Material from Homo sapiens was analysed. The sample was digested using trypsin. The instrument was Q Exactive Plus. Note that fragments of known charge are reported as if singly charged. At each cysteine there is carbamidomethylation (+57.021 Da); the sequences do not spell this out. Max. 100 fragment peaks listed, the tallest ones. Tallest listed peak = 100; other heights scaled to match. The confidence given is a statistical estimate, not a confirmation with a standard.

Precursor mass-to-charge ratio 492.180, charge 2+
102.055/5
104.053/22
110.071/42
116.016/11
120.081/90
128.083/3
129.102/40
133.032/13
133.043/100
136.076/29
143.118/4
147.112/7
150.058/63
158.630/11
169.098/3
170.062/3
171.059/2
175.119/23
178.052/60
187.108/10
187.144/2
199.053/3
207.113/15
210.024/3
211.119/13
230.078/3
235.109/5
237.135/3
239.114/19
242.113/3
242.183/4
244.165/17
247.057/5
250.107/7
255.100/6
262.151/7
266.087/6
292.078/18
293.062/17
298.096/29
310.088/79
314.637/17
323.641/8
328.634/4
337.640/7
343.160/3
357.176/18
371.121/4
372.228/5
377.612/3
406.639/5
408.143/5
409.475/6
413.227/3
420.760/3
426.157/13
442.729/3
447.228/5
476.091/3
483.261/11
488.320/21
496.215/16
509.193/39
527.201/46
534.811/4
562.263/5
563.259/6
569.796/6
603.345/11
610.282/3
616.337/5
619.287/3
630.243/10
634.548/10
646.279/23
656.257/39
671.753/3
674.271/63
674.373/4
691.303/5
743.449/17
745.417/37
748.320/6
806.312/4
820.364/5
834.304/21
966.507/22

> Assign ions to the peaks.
{"y1": 150.058, "y2": 310.088, "b2": 298.096, "b3": 426.157, "b4": 527.201, "b5": 674.271, "b5++": 337.640, "b6": 834.304, "y2-H2O": 292.078, "b3-H2O": 408.143, "b4-H2O": 509.193, "b4-H2O++": 255.100, "b5-H2O": 656.257, "b5-H2O++": 328.634, "a5": 646.279, "a6": 806.312, "imm. M": 104.053, "imm. H": 110.071, "imm. F": 120.081, "imm. C(cam)": 133.043}

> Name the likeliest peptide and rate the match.
HCQTFCM
Confidence in the match: 0.99

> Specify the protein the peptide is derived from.
Gem-associated protein 5 (GEMIN5, Q8TEQ6), residues 1502 to 1508.

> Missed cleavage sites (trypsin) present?
Missed cleavages: none.

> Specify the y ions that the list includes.
y1 and y2.